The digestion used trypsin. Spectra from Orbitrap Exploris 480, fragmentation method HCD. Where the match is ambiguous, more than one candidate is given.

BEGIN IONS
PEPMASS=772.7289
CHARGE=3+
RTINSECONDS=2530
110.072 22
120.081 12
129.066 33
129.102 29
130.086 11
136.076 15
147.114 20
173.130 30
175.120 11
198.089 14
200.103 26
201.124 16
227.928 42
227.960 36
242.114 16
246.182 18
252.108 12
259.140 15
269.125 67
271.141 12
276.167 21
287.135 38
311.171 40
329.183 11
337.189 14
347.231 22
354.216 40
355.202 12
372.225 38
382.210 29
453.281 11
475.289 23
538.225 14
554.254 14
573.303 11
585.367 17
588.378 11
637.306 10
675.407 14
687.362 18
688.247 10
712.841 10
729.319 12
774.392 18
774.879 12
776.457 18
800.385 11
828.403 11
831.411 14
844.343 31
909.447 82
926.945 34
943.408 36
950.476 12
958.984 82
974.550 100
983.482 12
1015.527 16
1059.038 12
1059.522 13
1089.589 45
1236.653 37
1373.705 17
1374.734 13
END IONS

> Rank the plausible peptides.
  AGASIVGVNC[Propionamide]HFDPTTSLQTVK - strong, 90%

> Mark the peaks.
{"110.072": "imm. H", "120.081": "imm. F", "129.066": "b2", "129.102": "y1-H2O", "130.086": "y1-NH3", "147.114": "y1", "173.130": "int SI-CO", "200.103": "b3", "201.124": "int SI", "246.182": "y2", "259.140": "a4", "269.125": "b4-H2O", "271.141": "int GVN", "287.135": "b4", "311.171": "int SLQ-H2O", "329.183": "int SLQ", "347.231": "y3", "382.210": "b5-H2O", "475.289": "y4", "588.378": "y5", "675.407": "y6", "687.362": "y12++", "774.392": "y13++", "776.457": "y7", "831.411": "y14++", "909.447": "y16++", "950.476": "y17-NH3++", "958.984": "y17++", "974.550": "y9", "1015.527": "y18++", "1059.038": "y19++", "1089.589": "y10", "1236.653": "y11", "1373.705": "y12"}